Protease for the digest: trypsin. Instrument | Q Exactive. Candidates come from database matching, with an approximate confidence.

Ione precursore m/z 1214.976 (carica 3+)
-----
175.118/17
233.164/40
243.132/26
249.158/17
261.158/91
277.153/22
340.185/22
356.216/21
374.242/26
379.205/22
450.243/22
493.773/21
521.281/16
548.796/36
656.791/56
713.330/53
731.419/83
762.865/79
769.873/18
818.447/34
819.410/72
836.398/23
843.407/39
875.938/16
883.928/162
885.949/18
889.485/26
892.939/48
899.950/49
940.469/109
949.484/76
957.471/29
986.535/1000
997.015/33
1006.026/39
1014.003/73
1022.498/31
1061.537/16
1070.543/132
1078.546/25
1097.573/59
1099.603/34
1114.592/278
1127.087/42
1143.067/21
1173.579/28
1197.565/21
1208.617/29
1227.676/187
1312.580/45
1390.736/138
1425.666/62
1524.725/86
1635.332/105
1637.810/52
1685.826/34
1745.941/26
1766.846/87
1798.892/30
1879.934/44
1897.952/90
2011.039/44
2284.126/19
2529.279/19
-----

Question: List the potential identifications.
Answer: FLIPLETERPMENDLVLELYLQPASPLAAGFR
Posterior probability: 99%
Alternatives: -

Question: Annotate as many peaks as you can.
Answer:
y1+ 175.118
y3+ 379.205
y4+ 450.243
y5+ 521.281
y7+ 731.419
y8+ 818.447
y9+ 889.485
y10+ 986.535
y10++ 493.773
y11+ 1114.592
y12+ 1227.676
y13+ 1390.736
y16+ 1745.941
y29++ 1635.332
b2+ 261.158
b3+ 374.242
b9+ 1099.603
b14++ 843.407
b15+ 1798.892
b15++ 899.950
b16+ 1897.952
b16++ 949.484
b17+ 2011.039
b17++ 1006.026
b18++ 1070.543
b19++ 1127.087
b20++ 1208.617
y11-NH3+ 1097.573
y11-H2O++ 548.796
b16-H2O+ 1879.934
b17-H2O++ 997.015
b18-H2O++ 1061.537
a2+ 233.164
internal LE 243.132
internal LY-CO 249.158
internal LY 277.153
internal PLE 340.185
internal LEL 356.216

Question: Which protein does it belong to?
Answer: Probable phosphoinositide phosphatase SAC9 (SAC9, Q7XZU0), residues 1458 to 1489; the same sequence is also encoded elsewhere (other genes: 3).